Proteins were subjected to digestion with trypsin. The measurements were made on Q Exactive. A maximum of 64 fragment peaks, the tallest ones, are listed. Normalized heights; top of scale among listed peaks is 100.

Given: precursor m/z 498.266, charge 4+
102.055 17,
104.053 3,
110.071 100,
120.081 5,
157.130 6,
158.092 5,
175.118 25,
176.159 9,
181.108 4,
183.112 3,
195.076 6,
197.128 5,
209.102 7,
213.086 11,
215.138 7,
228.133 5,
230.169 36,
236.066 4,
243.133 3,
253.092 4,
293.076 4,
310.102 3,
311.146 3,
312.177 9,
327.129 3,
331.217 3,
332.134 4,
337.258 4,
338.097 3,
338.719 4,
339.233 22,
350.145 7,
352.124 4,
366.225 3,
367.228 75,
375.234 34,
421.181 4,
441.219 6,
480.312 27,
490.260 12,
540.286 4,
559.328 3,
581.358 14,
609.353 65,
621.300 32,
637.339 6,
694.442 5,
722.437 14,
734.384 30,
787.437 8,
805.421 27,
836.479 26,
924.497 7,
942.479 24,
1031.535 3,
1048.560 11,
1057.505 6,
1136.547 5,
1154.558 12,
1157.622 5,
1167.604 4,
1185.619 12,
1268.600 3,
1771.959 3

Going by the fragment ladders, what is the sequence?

Precursor m/z 498.266, charge 4+, neutral mass 1989.035 Da.

The y series is read from the C-terminus and starts from water plus a proton (19.018):
y1 175.118: +156.100 = R
y3 375.234: +200.116 = perhaps L/I + S, or T + V (order unknown)
y4 490.260: +115.026 = D
y5 621.300: +131.040 = M
y6 734.384: +113.084 = L/I
y7 805.421: +71.037 = A
y8 942.479: +137.058 = H
y9 1057.505: +115.026 = D
y10 1154.558: +97.053 = P
y11 1268.600: +114.042 = N
The last y ion falls 721.44 short of MH+, which corresponds to a gap, not read here

b series, read from the N-terminus, beginning at a proton (1.007):
b1 367.228: +366.221 = H with the terminal +229.16
b2 480.312: +113.084 = L/I
b3 609.353: +129.041 = E
b4 722.437: +113.084 = L/I
b5 836.479: +114.042 = N
b7 1048.560: +212.081 = perhaps D + P (order unknown)
b8 1185.619: +137.059 = H

These steps get as far as (tmt)-HLELNPDHALMD{200.116}R, leaving the gaps open. Any L could be I.

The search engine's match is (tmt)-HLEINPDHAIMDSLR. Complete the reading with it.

200.116 Da is SL, whose residues add up to 200.116.
Calculated mass 1989.030 Da; observed 1989.035 Da.

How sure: almost certain
Fragment matches: {"102.055": "immonium E", "104.053": "immonium M", "110.071": "immonium H", "158.092": "y1-NH3", "175.118": "y1", "181.108": "internal HA-CO", "209.102": "internal HA", "213.086": "internal PD", "215.138": "internal LE-CO", "228.133": "internal IN", "230.169": "intact tag", "243.133": "internal LE", "253.092": "internal DH", "327.129": "internal NPD", "339.233": "a1", "350.145": "internal PDH", "367.228": "b1", "375.234": "y3", "421.181": "internal PDHA", "480.312": "b2", "490.260": "y4", "581.358": "a3", "609.353": "b3", "621.300": "y5", "694.442": "a4", "722.437": "b4", "734.384": "y6", "805.421": "y7", "836.479": "b5", "942.479": "y8", "1031.535": "b7-NH3", "1048.560": "b7", "1057.505": "y9", "1136.547": "y10-H2O", "1154.558": "y10", "1157.622": "a8", "1167.604": "b8-H2O", "1185.619": "b8", "1268.600": "y11"}